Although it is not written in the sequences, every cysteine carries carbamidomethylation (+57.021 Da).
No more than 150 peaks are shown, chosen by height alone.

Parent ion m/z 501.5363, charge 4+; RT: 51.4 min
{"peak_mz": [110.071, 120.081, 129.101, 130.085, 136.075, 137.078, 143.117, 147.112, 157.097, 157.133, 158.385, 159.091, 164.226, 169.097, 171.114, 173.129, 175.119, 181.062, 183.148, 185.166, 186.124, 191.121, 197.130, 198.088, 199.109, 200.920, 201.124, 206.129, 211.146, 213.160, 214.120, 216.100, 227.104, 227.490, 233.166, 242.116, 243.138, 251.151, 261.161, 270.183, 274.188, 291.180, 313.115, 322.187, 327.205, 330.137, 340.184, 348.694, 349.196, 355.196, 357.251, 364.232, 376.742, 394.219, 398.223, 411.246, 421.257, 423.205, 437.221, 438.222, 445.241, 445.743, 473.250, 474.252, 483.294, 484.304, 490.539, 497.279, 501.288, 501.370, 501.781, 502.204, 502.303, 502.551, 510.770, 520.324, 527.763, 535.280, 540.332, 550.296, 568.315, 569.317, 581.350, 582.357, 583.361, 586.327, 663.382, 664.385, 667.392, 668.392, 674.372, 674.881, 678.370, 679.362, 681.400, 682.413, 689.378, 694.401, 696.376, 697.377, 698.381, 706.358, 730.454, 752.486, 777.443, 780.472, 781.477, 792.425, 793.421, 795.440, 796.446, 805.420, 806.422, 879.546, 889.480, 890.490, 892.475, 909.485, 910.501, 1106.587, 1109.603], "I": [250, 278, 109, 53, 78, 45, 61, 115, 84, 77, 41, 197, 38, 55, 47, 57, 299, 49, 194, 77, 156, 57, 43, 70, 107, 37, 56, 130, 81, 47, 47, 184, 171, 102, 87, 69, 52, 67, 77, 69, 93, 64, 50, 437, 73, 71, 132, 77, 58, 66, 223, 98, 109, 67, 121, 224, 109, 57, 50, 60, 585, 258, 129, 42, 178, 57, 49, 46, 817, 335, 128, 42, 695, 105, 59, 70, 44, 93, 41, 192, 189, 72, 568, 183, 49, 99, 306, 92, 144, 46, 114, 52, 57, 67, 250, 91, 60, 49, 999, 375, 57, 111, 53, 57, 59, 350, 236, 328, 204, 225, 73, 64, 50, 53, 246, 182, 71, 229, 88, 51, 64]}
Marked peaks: y1 (175.119); y2 (274.188); y3 (411.246); y3++ (206.129); y5 (581.350); y5++ (291.180); y6 (696.376); y6++ (348.694); y7 (795.440); y7++ (398.223); y8 (909.485); b2 (157.097); b3 (270.183); b5 (520.324); b6 (667.392); b7 (780.472); b8 (879.546); y3-NH3 (394.219); y6-H2O (678.370); y6-NH3 (679.362); y6-NH3++ (340.184); y7-H2O (777.443); y8-NH3 (892.475); y9-NH3++ (510.770); y10-H2O (1106.587); a2 (129.101); a7 (752.486); precursor-NH3++++ (497.279); LLH internal (364.232); GLLH internal (421.257); immonium H (110.071); immonium F (120.081); y6++ isotope (349.196); y5 isotope (582.357); y5 2nd isotope (583.361); b6 isotope (668.392); y6 isotope (697.377); y6 2nd isotope (698.381); b7 isotope (781.477); y7 isotope (796.446)
Peptide: VGLLHFLVSQNVDGLHVR
Est. probability: 0.99
Modifications: none | Formula: C91H147N27O24 | Calculated mass: 2002.1112 Da | Precursor error: +2.4 ppm | Bond coverage: 13 of 17 | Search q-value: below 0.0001 | From protein: NAD-dependent protein deacylase sirtuin-6 (SIRT6, A0AAA9SJA1) | Residues: 137-154

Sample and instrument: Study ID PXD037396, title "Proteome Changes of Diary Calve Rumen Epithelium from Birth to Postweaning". The sample was sourced from Bos taurus. Conditions of this sample: strain: Holstein; material: rumen epithelium. Protease used: trypsin. Spectra from Q Exactive HF, fragmentation method HCD.